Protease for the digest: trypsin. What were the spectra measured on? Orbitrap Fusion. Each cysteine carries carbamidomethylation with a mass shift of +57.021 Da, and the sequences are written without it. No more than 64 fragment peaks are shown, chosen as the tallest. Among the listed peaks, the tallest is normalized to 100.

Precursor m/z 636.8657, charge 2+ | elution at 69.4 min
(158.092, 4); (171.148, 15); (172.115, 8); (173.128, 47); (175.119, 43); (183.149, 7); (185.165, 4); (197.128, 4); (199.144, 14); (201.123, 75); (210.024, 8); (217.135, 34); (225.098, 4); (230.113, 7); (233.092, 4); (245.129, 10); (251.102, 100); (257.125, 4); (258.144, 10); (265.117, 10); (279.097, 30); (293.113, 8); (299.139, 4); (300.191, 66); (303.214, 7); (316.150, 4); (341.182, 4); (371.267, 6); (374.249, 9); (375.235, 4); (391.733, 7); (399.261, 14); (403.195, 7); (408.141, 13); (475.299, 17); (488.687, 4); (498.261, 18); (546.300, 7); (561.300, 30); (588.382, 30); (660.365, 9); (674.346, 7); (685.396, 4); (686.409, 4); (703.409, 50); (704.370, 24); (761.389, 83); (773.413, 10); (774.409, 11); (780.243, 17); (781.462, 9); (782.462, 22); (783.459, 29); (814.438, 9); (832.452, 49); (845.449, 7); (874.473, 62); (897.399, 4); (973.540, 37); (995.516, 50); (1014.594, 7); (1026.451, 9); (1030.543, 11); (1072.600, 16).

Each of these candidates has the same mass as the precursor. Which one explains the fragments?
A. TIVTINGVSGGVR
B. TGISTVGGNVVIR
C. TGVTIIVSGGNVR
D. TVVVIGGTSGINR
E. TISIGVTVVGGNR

D, i.e. TVVVIGGTSGINR. Matched b and y fragment ions: 1 for A, 1 for B, 2 for C, 10 for D and 1 for E.

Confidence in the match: firm
What each peak is: 175.119 [y1], 546.300 [y5], 704.370 [y7], 761.389 [y8], 874.473 [y9], 973.540 [y10], 1072.600 [y11], 201.123 [b2], 300.191 [b3], 399.261 [b4], 158.092 [y1-NH3], 173.128 [a2], 371.267 [a4], 258.144 [SGI internal]
Apparently also in the isolation window: DYYEDLTAKR/2 at m/z 637.31, with 279.097 [b2], 303.214 [y2], 374.249 [y3], 475.299 [y4], 588.382 [y5], 703.409 [y6], 832.452 [y7], 995.516 [y8]